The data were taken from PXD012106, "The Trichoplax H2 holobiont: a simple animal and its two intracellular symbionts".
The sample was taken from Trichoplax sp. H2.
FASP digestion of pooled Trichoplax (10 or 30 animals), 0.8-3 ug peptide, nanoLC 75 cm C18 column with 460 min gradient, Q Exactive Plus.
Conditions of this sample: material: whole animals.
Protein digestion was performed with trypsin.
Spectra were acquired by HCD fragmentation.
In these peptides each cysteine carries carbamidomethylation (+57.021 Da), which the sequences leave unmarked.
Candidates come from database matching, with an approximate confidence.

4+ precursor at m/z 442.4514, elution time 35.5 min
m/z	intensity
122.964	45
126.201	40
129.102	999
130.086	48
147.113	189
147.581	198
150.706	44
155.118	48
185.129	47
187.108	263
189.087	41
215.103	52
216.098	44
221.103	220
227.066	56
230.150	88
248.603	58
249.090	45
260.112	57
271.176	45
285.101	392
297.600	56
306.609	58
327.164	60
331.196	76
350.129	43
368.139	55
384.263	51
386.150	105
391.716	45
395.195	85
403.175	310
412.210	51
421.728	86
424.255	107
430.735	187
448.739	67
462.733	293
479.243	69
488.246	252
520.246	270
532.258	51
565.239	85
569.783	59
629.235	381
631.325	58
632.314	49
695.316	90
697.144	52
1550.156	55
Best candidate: HM(ox)TQDVDTKYHTM(ox)K, probability 0.99
Chemical formula: C73H115N21O26S2
Precursor mass error: +0.1 ppm
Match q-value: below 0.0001
Source protein: Tetraspanin (TRIADDRAFT_58643, B3S398)
Stretches of unproven order: H1-M2, Q4-D5, T12-M13
Annotated peaks: 129.102: y1-H2O, 130.086: y1-NH3, 147.113: y1, 221.103: b2-CH4SO, 230.150: y2-CH4SO, 248.603: b4-H2O^2, 285.101: b2, 306.609: b5-NH3^2, 331.196: y3-CH4SO, 368.139: b3-H2O, 386.150: b3, 395.195: y3, 412.210: y6^2, 430.735: y7-CH4SO^2, 462.733: y7^2, 488.246: y8-CH4SO^2, 520.246: y8^2, 532.258: y4, 565.239: b5-CH4SO, 569.783: y9^2, 629.235: b5, 695.316: y5